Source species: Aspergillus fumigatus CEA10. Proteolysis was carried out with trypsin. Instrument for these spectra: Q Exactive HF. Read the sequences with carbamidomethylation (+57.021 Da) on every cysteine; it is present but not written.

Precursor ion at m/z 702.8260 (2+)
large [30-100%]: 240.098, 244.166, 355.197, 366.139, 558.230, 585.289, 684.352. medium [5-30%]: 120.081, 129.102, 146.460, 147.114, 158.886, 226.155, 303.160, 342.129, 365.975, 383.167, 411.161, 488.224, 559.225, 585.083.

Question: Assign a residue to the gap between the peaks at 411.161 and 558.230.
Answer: The residue matching the gap of 147.069 is phenylalanine (F), residue mass 147.068.

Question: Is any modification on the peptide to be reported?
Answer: Yes, the following: cyclisation to pyroglutamate on the N-terminus.

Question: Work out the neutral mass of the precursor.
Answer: It is 1403.637 Da, since (m/z − 1.00728) × 2 gives that value.

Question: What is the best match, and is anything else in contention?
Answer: (pyro)-QQGNFYVPDEPK, near certain

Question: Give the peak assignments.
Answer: y1 = 147.11, y2 = 244.17, y5 = 585.29, y6 = 684.35, b2 = 240.10, b4 = 411.16, b5 = 558.23, y1-H2O = 129.10, y2-H2O = 226.16, y3-H2O = 355.20, a4 = 383.17, internal-PDE = 342.13, imm F = 120.08